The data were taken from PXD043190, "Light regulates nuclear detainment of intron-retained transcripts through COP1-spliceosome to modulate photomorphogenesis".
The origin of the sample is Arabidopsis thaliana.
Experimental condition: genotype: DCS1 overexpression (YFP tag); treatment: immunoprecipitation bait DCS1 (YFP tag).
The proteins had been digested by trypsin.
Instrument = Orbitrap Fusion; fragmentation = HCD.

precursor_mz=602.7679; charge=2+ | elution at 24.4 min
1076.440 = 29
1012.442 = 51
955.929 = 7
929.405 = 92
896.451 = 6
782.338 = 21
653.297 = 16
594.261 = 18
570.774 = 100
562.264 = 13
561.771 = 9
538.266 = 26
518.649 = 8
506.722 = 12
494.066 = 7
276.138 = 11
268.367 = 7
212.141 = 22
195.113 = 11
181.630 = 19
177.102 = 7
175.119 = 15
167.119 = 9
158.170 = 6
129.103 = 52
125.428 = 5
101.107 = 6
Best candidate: KM(+15.99)FEDAYER
P(correct): 99%
Runners-up: none in contention
Modified residues: oxidation on M2 | Calculated monoisotopic mass: 1203.5230 Da | Precursor error: -1.5 ppm | Backbone bonds with an ion: 6 of 8 | Residues whose order the peaks leave open: A6-E8
Fragment assignments:
  175.119 y1
  538.266 y4
  653.297 y5
  782.338 y6
  929.405 y7
  1076.440 y8
  276.138 b2
  1012.442 y8-CH4SO
  212.141 b2-CH4SO
  101.107 a1
  570.774 parent-CH4SO²⁺
  594.261 parent-NH3²⁺